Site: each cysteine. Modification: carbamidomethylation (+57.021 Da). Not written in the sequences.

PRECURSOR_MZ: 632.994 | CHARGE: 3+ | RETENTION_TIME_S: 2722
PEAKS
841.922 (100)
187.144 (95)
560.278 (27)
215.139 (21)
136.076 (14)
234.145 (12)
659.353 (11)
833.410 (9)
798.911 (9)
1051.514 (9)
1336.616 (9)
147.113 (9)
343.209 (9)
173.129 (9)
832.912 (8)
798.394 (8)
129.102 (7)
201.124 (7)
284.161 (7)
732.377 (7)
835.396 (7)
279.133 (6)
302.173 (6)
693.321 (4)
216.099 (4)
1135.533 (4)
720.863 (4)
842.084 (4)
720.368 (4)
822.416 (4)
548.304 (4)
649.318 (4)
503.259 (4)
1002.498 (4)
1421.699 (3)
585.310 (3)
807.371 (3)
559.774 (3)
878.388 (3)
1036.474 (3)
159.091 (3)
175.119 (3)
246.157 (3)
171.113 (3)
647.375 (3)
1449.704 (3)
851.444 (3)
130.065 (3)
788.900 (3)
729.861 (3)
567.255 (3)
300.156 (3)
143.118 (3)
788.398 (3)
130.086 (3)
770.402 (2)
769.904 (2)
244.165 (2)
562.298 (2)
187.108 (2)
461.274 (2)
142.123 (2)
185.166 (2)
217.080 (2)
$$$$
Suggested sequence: TISGVYRDEAGTVSNISK
Match confidence: 0.99
Modified residues: none
Formula: C80H133N23O30
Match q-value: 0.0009
Annotation: y1+ at 147.113, y2+ at 234.145, y4+ at 461.274, y5+ at 548.304, y6+ at 647.375, y10++ at 503.259, y13++ at 720.368, y14++ at 769.904, y15++ at 798.394, y16++ at 841.922, b2+ at 215.139, b3+ at 302.173, y1-H2O+ at 129.102, y1-NH3+ at 130.086, y13-H2O+ at 1421.699, y16-H2O++ at 832.912, y16-NH3++ at 833.410, b3-H2O+ at 284.161, a2+ at 187.144, internal IS-CO at 173.129, internal VS at 187.108, internal IS at 201.124, imm. Y at 136.076, y13++ 13C at 720.863, y14++ 13C at 770.402

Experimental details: Cleavage enzyme: trypsin. MS/MS on Q Exactive, fragmentation by HCD.